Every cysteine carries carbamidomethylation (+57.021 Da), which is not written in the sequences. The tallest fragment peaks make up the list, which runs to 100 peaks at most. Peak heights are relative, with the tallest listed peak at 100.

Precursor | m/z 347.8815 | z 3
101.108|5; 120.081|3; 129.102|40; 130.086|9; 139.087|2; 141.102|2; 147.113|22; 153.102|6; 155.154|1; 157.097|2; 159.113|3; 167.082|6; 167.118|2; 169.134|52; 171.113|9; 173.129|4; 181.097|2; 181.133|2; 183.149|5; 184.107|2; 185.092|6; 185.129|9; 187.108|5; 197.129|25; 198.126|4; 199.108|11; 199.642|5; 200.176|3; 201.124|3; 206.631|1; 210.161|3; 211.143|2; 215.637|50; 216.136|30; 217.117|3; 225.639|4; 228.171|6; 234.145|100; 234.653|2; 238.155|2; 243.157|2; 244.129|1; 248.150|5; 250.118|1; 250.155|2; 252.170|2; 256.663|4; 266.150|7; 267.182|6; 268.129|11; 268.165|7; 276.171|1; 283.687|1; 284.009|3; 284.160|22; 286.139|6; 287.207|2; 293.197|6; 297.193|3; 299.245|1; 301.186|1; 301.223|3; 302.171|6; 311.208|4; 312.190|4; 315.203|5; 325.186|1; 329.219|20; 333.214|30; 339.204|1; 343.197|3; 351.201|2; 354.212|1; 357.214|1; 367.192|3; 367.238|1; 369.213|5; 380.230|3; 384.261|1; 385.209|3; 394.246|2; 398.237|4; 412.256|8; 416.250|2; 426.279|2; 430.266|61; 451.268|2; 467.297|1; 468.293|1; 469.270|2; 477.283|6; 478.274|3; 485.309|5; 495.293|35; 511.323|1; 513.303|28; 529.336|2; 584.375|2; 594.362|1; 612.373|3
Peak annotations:
- a1, 101.11
- y1-18, 129.10
- y1-17, 130.09
- y1, 147.11
- internal PS-28, 157.10
- internal SV-28, 159.11
- internal PS-18, 167.08
- internal VP-28, 169.13
- internal TP-28, 171.11
- internal VT-28, 173.13
- internal TP-18, 181.10
- internal PS, 185.09
- internal SV, 187.11
- internal VP, 197.13
- internal TP, 199.11
- a2, 200.18
- internal VT, 201.12
- y4-18^2+, 206.63
- b2-18, 210.16
- b2-17, 211.14
- y4^2+, 215.64
- y2-18, 216.14
- y2-17, 217.12
- b2, 228.17
- y2, 234.15
- b5-18^2+, 248.15
- internal PSV-18, 266.15
- internal TPS-18, 268.13
- internal PSV, 284.16
- internal TPS, 286.14
- a3, 301.22
- b3-18, 311.21
- b3-17, 312.19
- y3-18, 315.20
- b3, 329.22
- y3, 333.21
- y7^2+, 357.21
- internal VTPS, 385.21
- y4-18, 412.26
- y4, 430.27
- a5, 485.31
- b5-18, 495.29
- y5-18, 511.32
- b5, 513.30
- y5, 529.34
- a6, 584.38
- b6-18, 594.36
- b6, 612.37
Suggested sequence: KVTPSVPVSK, confident, 99%
Bonds covered: 7 of 9 | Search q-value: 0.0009 | Protein match: Lipopolysaccharide-responsive and beige-like anchor protein (Lrba, Q9ESE1) | Order taken from the database: K1-V2, P4-S5

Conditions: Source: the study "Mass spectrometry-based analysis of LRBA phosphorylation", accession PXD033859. Organism(s): Mus musculus. Digested with trypsin. Instrument = Orbitrap Fusion Lumos.